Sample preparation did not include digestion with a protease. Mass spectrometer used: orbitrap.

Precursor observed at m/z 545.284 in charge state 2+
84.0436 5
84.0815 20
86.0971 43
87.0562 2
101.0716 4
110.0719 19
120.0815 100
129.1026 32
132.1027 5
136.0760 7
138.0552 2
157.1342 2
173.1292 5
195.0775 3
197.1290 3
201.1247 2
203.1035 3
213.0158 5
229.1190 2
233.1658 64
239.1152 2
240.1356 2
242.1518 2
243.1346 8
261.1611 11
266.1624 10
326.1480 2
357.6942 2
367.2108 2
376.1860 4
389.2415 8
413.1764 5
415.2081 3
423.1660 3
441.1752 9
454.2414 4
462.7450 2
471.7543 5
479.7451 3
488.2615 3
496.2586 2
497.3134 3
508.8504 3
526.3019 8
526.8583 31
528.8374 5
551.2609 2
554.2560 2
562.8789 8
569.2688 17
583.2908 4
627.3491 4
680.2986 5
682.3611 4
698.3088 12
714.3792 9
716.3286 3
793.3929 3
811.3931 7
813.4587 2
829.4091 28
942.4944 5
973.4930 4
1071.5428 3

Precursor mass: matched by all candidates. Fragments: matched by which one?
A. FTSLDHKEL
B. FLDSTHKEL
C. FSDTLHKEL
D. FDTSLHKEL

B. Matched b and y ions stand at 7 for A, 10 for B, 7 for C and 7 for D.

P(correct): 99%
Interpreted peaks: y1 = 132.1027, y3 = 389.2415, y4 = 526.3019, y5 = 627.3491, y6 = 714.3792, y6++ = 357.6942, y8 = 942.4944, y8++ = 471.7543, b2 = 261.1611, b3 = 376.1860, y2-H2O = 243.1346, y7-H2O = 811.3931, y8-H2O++ = 462.7450, a2 = 233.1658, int. LD-CO = 201.1247, int. LD = 229.1190, int. TH = 239.1152, int. HK = 266.1624, int. STH = 326.1480, int. THK = 367.2108, int. DSTH = 441.1752, int. STHK = 454.2414, immonium E-H2O = 84.0436, immonium K-NH3 = 84.0815, immonium L/I = 86.0971, immonium H = 110.0719, immonium F = 120.0815